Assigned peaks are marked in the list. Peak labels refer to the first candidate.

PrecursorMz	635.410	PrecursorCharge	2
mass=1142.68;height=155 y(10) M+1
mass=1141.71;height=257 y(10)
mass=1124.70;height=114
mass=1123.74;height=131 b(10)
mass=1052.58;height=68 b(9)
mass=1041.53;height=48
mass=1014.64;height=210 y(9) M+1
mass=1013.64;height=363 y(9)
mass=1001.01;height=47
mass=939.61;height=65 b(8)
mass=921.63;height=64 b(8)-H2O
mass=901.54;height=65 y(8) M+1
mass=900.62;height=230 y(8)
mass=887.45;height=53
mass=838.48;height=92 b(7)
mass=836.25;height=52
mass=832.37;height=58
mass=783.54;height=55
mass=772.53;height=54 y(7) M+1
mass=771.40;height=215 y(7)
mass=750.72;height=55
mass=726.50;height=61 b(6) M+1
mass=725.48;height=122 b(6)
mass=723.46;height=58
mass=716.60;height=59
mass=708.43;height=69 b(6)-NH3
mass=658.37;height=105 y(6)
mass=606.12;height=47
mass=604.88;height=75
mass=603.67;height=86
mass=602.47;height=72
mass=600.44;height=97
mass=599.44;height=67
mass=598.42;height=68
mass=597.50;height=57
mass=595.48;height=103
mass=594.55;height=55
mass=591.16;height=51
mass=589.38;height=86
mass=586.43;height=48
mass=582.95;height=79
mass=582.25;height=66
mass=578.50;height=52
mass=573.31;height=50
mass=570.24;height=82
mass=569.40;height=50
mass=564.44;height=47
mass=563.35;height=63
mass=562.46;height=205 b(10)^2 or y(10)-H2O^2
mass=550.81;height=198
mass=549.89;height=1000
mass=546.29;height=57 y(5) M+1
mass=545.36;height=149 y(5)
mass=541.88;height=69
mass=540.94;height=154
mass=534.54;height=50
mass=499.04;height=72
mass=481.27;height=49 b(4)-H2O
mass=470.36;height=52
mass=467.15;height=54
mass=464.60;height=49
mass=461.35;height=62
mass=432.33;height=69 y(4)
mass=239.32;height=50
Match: KQLELILTIAK [99%]
PTMs: none
Formula: C59H108N14O16
Calculated mass: 1268.8068 Da
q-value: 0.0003

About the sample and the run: The sample analysed here came from Arabidopsis thaliana. Two-week-old whole seedlings; GFP-Trap_A co-immunoprecipitation; short SDS-PAGE clean-up, 1 cm gel lane excised, trypsin digest; LC-MS/MS on LTQ Orbitrap Velos; Proteome Discoverer 1.4 SEQUEST search. The sample: strain: Col-0; material: whole seedlings; genotype: overexpression of GFP-ΔMRF7 (lacking DUF593); treatment: GFP-Trap pull-down; time: 2 weeks; medium: half-strength MS agar; extract: GFP-Trap co-immunoprecipitate, in-gel trypsin digest. Cleaved with trypsin. The peptide ions were fragmented by CID; the mass spectrometer was LTQ Orbitrap Velos. Fragment tolerance: 0.5 m/z.